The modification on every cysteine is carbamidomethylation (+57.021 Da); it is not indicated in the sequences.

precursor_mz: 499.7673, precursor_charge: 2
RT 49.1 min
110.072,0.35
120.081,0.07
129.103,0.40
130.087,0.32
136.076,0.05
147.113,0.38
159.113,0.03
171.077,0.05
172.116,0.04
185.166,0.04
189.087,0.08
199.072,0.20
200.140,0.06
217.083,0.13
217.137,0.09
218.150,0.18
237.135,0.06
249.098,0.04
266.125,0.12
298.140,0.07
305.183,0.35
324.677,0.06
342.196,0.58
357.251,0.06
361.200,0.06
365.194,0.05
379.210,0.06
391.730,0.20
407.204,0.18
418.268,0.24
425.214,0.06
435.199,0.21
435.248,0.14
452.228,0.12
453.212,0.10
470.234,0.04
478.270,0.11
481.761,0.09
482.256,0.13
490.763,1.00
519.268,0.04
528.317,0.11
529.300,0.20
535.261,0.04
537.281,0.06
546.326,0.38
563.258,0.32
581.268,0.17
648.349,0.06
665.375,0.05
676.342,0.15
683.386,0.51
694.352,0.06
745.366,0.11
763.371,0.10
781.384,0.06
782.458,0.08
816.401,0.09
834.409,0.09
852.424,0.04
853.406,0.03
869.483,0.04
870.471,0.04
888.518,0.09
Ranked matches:
- ESVHQISAK | very strong
Molecular formula: C42H71N13O15; Mass error: +0.8 ppm; Bonds covered: 8 of 8; Residues the ladder does not order: none
Matched peaks: immonium H at 110.072; y1-H2O at 129.103; y1-NH3 at 130.087; y1 at 147.113; a2 at 189.087; b2-H2O at 199.072; y2-H2O at 200.140; b2 at 217.083; y2 at 218.150; internal VH at 237.135; internal HQ at 266.125; b3-H2O at 298.140; y3 at 305.183; y6++ at 342.196; internal VHQ at 365.194; internal HQI at 379.210; y7++ at 391.730; y4 at 418.268; a4 at 425.214; b4-H2O at 435.199; y8++ at 435.248; internal SVHQ at 452.228; b4 at 453.212; precursor-H2O++ at 490.763; y5-H2O at 528.317; y5-NH3 at 529.300; y5 at 546.326; b5-H2O at 563.258; b5 at 581.268; y6-H2O at 665.375; b6-H2O at 676.342; y6 at 683.386; b6 at 694.352; b7-H2O at 763.371; b7 at 781.384; y7 at 782.458; b8-H2O at 834.409; b8 at 852.424; y8 at 869.483

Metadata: The sample originates from Homo sapiens. These are HCD spectra.